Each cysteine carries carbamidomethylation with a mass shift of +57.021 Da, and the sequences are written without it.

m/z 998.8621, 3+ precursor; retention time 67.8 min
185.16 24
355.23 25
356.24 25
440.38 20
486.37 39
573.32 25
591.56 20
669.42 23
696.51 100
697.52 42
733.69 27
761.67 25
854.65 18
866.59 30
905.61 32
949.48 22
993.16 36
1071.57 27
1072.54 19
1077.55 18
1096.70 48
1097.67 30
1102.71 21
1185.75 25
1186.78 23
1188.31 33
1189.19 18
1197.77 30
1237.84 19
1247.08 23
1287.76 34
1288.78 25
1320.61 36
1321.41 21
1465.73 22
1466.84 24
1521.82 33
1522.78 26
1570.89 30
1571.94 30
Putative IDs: no reliable match

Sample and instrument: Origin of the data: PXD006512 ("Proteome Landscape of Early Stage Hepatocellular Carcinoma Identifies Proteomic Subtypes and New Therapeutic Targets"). The analysed material came from Homo sapiens. Digestion of the proteins employed trypsin. For these measurements the instrument was Orbitrap Fusion and fragmentation was done by HCD. MS2 resolution: low (0.5 m/z tolerance).